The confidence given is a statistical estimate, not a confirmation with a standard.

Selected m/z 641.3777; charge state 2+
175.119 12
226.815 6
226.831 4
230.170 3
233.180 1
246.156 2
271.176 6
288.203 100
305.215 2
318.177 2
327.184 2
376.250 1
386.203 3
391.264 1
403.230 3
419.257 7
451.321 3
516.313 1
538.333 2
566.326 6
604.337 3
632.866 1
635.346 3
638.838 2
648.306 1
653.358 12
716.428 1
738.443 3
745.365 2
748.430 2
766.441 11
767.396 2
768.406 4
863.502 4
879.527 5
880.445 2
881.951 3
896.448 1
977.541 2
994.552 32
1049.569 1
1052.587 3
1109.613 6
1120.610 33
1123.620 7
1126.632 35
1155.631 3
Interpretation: [+304.2071]-NFSILDLR
Confidence in the match: 99%
Modified residues: a TMTpro tag on the N-terminus | Formula: C52[13C]7H97N13[15N]2O16 | Error: -0.4 ppm | Matched intensity: 62% | From protein: Aspartate carbamoyltransferase (pyrB, Q6MPJ8) | Species: Bdellovibrio bacteriovorus | Observed mass: 1280.741 Da | Order not fixed by the main ion series: none
Peak identities: y1 (175.12), y2 (288.20), y3 (403.23), y4 (516.31), y6 (716.43), y7 (863.50), b1 (419.26), b2 (566.33), b3 (653.36), b4 (766.44), b5 (879.53), b6 (994.55), y2-NH3 (271.18), y3-NH3 (386.20), b3-H2O (635.35), b4-H2O (748.43), a1 (391.26), a2 (538.33), a4 (738.44), prec-NH3 2+ (632.87), intact tag (305.22)

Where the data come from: Sample origin: Bdellovibrio bacteriovorus HD100. Conditions of this sample: strain: HD100 and K-12 MG1655; material: cell pellet; genotype: wild type; medium: Ca/HEPES buffer. Cleavage enzyme: trypsin. What were the spectra measured on? Orbitrap Fusion Lumos.